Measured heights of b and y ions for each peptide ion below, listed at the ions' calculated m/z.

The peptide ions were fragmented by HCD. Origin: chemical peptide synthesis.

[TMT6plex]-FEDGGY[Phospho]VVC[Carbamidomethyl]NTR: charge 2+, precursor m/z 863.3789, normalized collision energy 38
175.119 59 y1
276.167 21 y2
377.239 41 b1
390.210 19 y3
506.281 36 b2
550.240 21 y4
621.308 100 b3
649.309 8 y5
735.351 21 b5
748.377 12 y6
978.381 27 b6
1077.449 23 b7
1105.450 69 y9
1176.518 13 b8
1220.477 11 y10

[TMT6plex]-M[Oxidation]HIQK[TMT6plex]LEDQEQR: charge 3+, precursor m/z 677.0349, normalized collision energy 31
175.119 20 y1
303.178 80 y2
560.279 100 y4
701.878 20 y9^2
735.413 100 b8^2
826.950 40 y11^2
863.964 60 b10^2
927.993 20 b11^2

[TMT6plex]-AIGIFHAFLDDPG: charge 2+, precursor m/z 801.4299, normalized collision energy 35
173.092 18 y2
288.119 5 y3
301.207 6 b1
414.291 5 b2
434.766 100 b6^2
470.284 78 b7^2
471.313 12 b3
543.819 23 b8^2
584.397 32 b4
600.361 4 b9^2
657.874 12 b10^2
715.388 17 b11^2
731.465 81 b5
868.524 13 b6
939.561 6 b7
1086.630 2 b8
1429.768 2 b11

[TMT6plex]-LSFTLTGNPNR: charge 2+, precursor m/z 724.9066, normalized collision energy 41
175.119 43 y1
343.254 84 b1
386.215 43 y3
430.286 54 b2
557.279 23 y5
577.355 49 b3
658.327 24 y6
678.402 76 b4
771.411 26 y7
791.486 39 b5
872.458 14 y8
892.534 26 b6
1019.527 27 y9
1063.599 51 b8
1106.559 100 y10